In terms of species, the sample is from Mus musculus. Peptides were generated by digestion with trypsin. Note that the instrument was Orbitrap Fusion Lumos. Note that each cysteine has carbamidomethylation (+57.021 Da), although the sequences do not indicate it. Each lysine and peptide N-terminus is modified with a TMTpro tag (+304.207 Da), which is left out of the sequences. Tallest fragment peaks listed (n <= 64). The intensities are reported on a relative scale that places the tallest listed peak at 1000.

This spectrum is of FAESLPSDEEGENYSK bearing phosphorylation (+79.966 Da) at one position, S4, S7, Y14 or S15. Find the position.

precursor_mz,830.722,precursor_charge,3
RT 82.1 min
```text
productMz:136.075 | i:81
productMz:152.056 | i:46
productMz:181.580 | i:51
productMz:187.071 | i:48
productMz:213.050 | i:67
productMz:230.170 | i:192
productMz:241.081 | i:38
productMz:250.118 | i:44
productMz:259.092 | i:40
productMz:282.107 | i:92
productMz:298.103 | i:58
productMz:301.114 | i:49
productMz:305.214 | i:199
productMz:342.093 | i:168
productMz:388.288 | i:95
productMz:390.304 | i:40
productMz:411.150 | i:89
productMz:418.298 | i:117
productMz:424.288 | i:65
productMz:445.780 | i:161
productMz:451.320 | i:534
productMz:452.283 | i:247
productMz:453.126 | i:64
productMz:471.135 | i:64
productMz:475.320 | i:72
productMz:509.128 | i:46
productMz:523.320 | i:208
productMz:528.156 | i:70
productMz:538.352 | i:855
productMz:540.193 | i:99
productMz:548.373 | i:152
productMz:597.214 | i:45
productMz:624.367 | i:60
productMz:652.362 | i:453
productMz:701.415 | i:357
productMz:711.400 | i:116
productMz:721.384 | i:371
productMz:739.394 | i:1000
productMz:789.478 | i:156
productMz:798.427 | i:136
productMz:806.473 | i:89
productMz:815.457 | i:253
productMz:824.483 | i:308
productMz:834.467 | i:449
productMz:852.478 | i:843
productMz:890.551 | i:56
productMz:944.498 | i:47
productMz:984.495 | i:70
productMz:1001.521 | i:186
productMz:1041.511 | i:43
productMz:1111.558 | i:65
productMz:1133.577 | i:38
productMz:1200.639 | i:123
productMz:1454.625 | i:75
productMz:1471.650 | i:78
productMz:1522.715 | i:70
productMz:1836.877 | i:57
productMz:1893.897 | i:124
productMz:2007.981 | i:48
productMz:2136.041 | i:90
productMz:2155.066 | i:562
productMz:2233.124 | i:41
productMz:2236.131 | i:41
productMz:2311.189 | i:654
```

The modification lies on S7, hence FAESLPS[+79.9663]DEEGENYSK. b4 at 739.394 and b5 at 852.478 can be matched with the modification on S7, but not with it on S4. y3 at 701.415, y4 at 815.457 and y6 at 1001.521 can be explained by S7 but not by Y14. S7, not S15, is consistent with y2 at 538.352, y3 at 701.415 and y4 at 815.457.

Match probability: 99%
Fragment assignments:
y1 451.32
y2 538.35
y3 701.42
y4 815.46
y5 944.50
y6 1001.52
b1 452.28
b2 523.32
b3 652.36
b4 739.39
b5 852.48
y4-NH3 798.43
y6-NH3 984.50
b4-H2O 721.38
b5-H2O 834.47
b8-H3PO4 1133.58
a1 424.29
a3 624.37
a4 711.40
a5 824.48
internal EG 187.07
internal EE-H2O 241.08
internal EE 259.09
internal GEN 301.11
internal PS[+79.9663]DE 509.13
imm. Y 136.08
cleaved tag 305.21